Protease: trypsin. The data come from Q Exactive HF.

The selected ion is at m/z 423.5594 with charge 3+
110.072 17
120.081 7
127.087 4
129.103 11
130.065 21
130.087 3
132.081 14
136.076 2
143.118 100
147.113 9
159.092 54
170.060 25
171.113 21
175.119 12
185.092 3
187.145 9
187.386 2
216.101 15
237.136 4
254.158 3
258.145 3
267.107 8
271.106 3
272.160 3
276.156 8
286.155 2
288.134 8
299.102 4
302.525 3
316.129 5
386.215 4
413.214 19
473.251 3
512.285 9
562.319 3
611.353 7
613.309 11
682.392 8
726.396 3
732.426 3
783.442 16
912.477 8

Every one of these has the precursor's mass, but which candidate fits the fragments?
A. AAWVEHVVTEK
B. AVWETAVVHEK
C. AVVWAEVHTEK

Best fit: B

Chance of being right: 0.99
Matched peaks: 110.072 immonium H; 129.103 y1-H2O; 130.087 y1-NH3; 143.118 a2; 147.113 y1; 159.092 immonium W; 171.113 b2; 237.136 internal-VH; 258.145 y2-H2O; 267.107 internal-HE; 272.160 internal-TAV; 276.156 y2; 286.155 internal-VW; 288.134 internal-WE-CO; 316.129 internal-WE; 413.214 y3; 512.285 y4; 611.353 y5; 682.392 y6; 783.442 y7; 912.477 y8
Further peaks fit a co-eluting peptide: RPFPDLASPNR (3+), giving 175.119 y1; 386.215 y3; 473.251 y4; 613.309 b5; 726.396 b6